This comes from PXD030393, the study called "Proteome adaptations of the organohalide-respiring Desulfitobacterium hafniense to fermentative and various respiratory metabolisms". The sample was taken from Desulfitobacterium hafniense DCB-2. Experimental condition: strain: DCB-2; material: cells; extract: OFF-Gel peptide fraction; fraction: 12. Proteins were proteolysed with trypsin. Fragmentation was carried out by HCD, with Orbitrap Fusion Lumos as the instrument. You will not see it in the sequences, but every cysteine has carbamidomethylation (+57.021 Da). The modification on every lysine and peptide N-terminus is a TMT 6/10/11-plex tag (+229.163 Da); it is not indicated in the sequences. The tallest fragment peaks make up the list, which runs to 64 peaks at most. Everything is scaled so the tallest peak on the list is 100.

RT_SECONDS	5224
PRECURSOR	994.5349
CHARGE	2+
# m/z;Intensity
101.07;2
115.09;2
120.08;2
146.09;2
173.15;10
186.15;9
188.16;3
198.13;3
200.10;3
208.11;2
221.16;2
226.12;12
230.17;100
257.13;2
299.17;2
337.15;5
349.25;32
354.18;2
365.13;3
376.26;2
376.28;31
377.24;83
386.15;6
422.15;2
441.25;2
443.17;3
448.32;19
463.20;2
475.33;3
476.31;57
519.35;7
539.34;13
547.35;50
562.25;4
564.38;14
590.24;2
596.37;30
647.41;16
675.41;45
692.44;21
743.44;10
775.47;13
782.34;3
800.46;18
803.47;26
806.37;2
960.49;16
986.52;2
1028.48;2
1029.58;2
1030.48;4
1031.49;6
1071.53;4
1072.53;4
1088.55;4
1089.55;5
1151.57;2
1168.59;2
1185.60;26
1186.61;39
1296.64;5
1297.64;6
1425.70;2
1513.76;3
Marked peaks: 101.07: immonium Q, 120.08: immonium F, 198.13: QP-CO internal, 200.10: AQ internal, 226.12: QP internal, 230.17: intact tag, 257.13: QQ internal, 299.17: VAQ internal, 349.25: a1, 354.18: QQP internal, 365.13: CGF internal, 376.28: y1, 377.24: b1, 386.15: PQC internal, 422.15: CGFG internal, 443.17: PQCG internal, 448.32: a2, 476.31: b2, 519.35: a3, 539.34: y2, 547.35: b3, 590.24: PQCGF internal, 596.37: y3, 647.41: a4, 675.41: b4, 743.44: y4, 775.47: a5, 800.46: y5, 803.47: b5, 960.49: y6, 1071.53: y7-NH3, 1072.53: y7-NH3 M+1, 1088.55: y7, 1089.55: y7 M+1, 1185.60: y8, 1296.64: y9-NH3, 1297.64: y9-NH3 M+1
What it could be:
- FVAQQPQCGFGYK, probability 0.99
Theoretical neutral mass: 1987.0391 Da | Precursor mass error: +8.1 ppm | Protein match: Carbon monoxide dehydrogenase (Dhaf_2798, B8FXA3) | Position in protein: 52-64 | Organism: Desulfitobacterium hafniense | Precursor neutral mass: 1987.055 Da | Order not fixed by the main ion series: none